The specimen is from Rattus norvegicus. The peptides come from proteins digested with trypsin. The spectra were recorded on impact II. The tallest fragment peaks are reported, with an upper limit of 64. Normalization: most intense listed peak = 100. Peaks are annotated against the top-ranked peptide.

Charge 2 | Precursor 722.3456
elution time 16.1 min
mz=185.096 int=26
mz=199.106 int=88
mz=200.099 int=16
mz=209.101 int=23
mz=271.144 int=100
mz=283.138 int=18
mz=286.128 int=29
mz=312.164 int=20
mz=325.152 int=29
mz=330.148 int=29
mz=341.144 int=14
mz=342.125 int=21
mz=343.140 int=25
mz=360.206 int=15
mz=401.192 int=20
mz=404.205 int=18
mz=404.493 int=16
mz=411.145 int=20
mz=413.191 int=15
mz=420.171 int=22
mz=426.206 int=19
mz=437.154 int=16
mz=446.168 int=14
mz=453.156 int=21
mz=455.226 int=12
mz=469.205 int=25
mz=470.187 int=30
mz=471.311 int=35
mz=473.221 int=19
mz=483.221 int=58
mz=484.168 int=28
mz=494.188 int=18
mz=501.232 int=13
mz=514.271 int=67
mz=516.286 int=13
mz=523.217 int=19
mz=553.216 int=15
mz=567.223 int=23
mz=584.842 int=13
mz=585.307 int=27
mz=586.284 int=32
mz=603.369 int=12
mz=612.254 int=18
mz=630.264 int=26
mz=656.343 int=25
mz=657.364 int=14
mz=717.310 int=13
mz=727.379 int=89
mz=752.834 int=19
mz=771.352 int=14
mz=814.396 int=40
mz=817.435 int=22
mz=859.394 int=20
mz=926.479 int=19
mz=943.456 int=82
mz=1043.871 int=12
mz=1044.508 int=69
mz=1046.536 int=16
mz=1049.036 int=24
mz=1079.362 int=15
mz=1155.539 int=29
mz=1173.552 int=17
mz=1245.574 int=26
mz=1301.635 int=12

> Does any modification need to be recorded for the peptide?
Nope.

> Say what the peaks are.
ion	m/z
y_3 +QGR	360.206
y_5 +GP	514.271
y_6 +A	585.307
y_7 +A	656.343
y_8 +A	727.379
y_10 +ES	943.456
y_11 +T	1044.508
y_12 +E	1173.552
b_4	271.144
b_6 +ET	501.232
b_7 +E	630.264
b_8 +S	717.310
b_10 +AA	859.394
y_12-H2O	1155.539
b_6-H2O	483.221
b_7-H2O	612.254

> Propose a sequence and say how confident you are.
AAGAETESAAAGPQGR
Estimated confidence: confident